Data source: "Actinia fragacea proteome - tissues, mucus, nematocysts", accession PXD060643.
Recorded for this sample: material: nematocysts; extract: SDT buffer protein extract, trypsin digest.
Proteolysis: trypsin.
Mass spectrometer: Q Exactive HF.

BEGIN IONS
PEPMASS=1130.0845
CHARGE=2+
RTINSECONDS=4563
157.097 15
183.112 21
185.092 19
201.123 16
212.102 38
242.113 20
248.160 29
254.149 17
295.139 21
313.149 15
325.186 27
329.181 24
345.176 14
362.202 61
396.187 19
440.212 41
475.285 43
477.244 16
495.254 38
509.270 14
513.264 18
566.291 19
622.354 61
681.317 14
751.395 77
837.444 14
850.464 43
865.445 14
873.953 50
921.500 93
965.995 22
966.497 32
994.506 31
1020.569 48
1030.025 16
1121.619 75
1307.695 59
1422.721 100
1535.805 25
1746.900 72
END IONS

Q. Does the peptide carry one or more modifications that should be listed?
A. No, none.

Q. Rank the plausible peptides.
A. VTAGPSPNIDWTVAVEFLNTK 99%

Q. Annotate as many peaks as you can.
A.
248.16 → y2+ +TK
362.20 → y3+ +N
475.29 → y4+ +L
622.35 → y5+ +F
751.40 → y6+ +E
850.46 → y7+ +V
921.50 → y8+ +A
1020.57 → y9+ +V
1121.62 → y10+ +T
1307.70 → y11+ +W
1422.72 → y12+ +D
1535.81 → y13+ +I
1746.90 → y15+ +PN
873.95 → y15++
966.00 → y17++ +PS
994.51 → y18++ +G
1030.03 → y19++ +A
201.12 → b2+ +VT
329.18 → b4+ +AG
513.26 → b6+ +PS
837.44 → b9+ +PNI
345.18 → y3-NH3+
865.45 → y15-NH3++
183.11 → b2-H2O+
254.15 → b3-H2O+
495.25 → b6-H2O+
157.10 → int(PS-CO)
185.09 → int(PS)
212.10 → int(PN)
242.11 → int(GPS)
313.15 → int(AGPS)
325.19 → int(PNI)
396.19 → int(PSPN)
440.21 → int(PNID)
509.27 → int(PSPNI)
966.50 → y17++ M+1

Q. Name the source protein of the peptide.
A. Uncharacterized protein LOC116288380 (LOC116288380, A0A6P8H6A4, Actinia tenebrosa), residues 127 to 147.

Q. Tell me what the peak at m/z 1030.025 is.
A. mz=1030.025; ion=y19++; description=the last 19 residues (AGPSPNIDWTVAVEFLNTK), charge 2+